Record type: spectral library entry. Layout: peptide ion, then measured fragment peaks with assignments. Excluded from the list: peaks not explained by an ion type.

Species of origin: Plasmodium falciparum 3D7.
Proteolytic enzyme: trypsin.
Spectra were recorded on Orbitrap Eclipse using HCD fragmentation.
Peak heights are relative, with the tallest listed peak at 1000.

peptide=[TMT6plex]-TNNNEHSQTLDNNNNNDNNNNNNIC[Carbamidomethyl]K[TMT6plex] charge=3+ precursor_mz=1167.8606
```
(110.071) 386 H immonium
(230.170) 1000 whole tag
(303.223) 76 a1
(331.218) 214 b1
(344.120) 57 int DNN
(376.275) 453 y1
(458.163) 46 int DNNN
(470.228) 64 b6++
(505.230) 66 b7-NH3++
(513.743) 83 b7++
(536.306) 594 y2
(559.305) 77 b3
(569.261) 54 b8-NH3++
(619.783) 47 b9-NH3++
(649.390) 267 y3
(673.344) 67 b4
(763.433) 141 y4
(774.392) 75 a5
(802.388) 137 b5
(877.474) 73 y5
(939.451) 46 b6
(991.518) 47 y6
(1027.464) 54 b16++
```
P(correct): 99%